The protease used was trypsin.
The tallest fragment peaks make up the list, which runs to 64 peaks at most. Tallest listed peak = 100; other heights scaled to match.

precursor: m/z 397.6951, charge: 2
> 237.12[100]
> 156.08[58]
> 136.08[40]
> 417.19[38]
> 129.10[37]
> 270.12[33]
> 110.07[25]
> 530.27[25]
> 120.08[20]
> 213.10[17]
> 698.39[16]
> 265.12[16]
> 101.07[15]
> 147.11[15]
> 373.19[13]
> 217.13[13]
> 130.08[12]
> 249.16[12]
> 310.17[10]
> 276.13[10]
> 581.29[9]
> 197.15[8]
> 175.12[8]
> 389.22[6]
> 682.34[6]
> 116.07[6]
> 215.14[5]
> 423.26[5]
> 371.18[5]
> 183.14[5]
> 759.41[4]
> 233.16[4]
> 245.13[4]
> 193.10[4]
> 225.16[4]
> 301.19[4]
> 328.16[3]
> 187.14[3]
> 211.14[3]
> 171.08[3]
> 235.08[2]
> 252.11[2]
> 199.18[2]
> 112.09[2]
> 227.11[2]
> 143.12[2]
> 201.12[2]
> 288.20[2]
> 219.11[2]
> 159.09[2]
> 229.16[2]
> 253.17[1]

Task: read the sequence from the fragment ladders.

Taking the precursor at m/z 397.6951 with its charge of 2+, we get a neutral mass of 793.376 Da.

In the y series, reading runs from the C-terminus and begins at water plus a proton (19.018):
y1 156.08: +137.06 = H
y2 213.10: +57.02 = G
y3 270.12: +57.02 = G
y4 417.19: +147.07 = F
y5 530.27: +113.08 = L/I
Last y ion to whole peptide (MH+): 264.11 = a gap, perhaps T + Y

Sequence with mass gaps: <gap 264.11>LFGGH. L stands for leucine or isoleucine, which have the same mass.

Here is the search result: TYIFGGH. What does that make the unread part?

TY accounts for the 264.11 gap (calc. 264.111).
Whole peptide: calculated 793.376 Da, measured 793.376.

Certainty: 95%
What each peak is: 110.07 imm. H, 120.08 imm. F, 136.08 imm. Y, 156.08 y1, 213.10 y2, 237.12 a2, 252.11 y3-18, 265.12 b2, 270.12 y3, 417.19 y4, 530.27 y5